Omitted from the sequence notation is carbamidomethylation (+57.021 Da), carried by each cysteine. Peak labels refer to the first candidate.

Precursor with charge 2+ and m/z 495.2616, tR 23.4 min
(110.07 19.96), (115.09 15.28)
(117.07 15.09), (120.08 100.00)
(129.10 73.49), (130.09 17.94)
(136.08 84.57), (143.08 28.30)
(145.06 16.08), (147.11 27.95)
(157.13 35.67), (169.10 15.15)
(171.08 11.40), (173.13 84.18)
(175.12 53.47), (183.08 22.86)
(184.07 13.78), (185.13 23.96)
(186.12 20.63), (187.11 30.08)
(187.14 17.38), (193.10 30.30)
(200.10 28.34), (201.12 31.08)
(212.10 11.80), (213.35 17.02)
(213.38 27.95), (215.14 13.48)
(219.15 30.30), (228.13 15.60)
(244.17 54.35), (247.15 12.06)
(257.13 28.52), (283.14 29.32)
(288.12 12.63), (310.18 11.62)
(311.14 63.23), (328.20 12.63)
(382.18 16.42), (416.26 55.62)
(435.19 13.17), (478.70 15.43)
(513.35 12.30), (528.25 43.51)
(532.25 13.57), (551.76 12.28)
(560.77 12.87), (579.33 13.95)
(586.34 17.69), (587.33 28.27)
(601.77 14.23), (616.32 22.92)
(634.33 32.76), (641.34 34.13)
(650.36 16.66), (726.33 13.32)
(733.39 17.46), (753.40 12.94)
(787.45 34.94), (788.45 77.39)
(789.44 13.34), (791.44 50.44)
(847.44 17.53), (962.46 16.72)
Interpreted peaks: 115.09: a2; 143.08: b2; 175.12: y1; 257.13: b3; 416.26: y4; 634.33: y5; 733.39: y6; 847.44: y7
Shortlist: {"AANVW[Dioxidation]GALR": "40%", "something unlisted": "60%"}
Neutral mass: 988.509 Da

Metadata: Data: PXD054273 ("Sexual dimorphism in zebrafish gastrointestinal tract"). The sample comes from Danio rerio. Experimental condition: material: gastrointestinal tract. Proteolysis was carried out with trypsin. Spectra were acquired by HCD fragmentation; the instrument was Q Exactive HF.